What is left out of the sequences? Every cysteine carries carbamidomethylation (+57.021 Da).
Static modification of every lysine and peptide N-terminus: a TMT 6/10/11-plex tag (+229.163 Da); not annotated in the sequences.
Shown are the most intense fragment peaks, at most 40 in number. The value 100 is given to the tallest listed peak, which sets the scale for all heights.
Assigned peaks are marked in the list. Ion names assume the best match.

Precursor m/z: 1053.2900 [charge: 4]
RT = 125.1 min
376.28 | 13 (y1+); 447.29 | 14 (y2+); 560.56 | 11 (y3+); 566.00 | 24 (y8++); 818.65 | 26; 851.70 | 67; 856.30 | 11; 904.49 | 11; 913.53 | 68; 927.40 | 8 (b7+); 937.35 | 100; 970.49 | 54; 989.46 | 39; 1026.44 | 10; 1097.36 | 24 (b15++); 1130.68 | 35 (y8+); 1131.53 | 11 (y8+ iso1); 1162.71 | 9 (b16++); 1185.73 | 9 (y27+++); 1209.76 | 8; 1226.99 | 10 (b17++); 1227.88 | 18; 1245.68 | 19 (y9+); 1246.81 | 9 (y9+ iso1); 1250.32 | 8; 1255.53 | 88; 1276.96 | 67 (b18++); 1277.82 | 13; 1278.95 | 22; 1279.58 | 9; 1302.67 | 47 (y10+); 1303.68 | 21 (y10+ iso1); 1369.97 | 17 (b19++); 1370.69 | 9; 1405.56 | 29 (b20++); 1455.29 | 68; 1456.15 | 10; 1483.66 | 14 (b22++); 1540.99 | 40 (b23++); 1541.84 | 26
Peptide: NSPQLSAQENFQFDKMEVWAVGDPSEEQLAK (99%)
Mods: only the fixed ones | Precursor error: +0.3 ppm | Matched intensity: 39% | Bonds covered: 14 of 30 | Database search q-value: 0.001 | Source protein: MTOR-associated protein MEAK7 (MEAK7, Q6P9B6) | Residues: 391-421 | Precursor neutral mass: 4209.131 Da | Peptide ends: one end was not made by the enzyme

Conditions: Taxon: Homo sapiens. For digestion, trypsin was used. These are CID spectra acquired on Orbitrap Fusion Lumos. The fragment scans are low resolution (about ±0.5 m/z).